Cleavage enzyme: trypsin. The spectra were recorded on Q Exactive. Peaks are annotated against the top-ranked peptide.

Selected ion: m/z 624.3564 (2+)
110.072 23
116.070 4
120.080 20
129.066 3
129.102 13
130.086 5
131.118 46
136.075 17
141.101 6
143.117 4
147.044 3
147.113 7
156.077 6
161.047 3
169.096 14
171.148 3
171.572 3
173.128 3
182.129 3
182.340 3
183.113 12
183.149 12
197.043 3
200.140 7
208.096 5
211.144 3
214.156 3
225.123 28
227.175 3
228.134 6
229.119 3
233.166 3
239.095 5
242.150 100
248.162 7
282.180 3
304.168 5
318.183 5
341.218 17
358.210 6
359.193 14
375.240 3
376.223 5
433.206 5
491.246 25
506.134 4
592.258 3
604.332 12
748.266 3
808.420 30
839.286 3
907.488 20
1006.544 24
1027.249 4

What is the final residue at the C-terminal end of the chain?
Lysine, symbol K.

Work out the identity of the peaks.
147.113 (y1 +K) | 248.162 (y2 +T) | 376.223 (y3 +Q) | 491.246 (y4 +D) | 604.332 (y5 +I) | 808.420 (y7 +GF) | 907.488 (y8 +V) | 242.150 (b2 +LQ) | 341.218 (b3 +V) | 129.102 (y1-H2O) | 130.086 (y1-NH3) | 358.210 (y3-H2O) | 359.193 (y3-NH3) | 225.123 (b2-NH3) | 214.156 (a2) | 200.140 (int. QV-CO) | 228.134 (int. QV) | 229.119 (int. ID) | 304.168 (int. VGF) | 318.183 (int. GFI) | 433.206 (int. GFID) | 120.080 (immonium F)

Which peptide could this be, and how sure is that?
* LQVVGFIDQTK [confident]

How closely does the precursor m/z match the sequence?
Using the theoretical m/z of 624.3533, one obtains an error of +4.9 ppm.

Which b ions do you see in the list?
b2 and b3.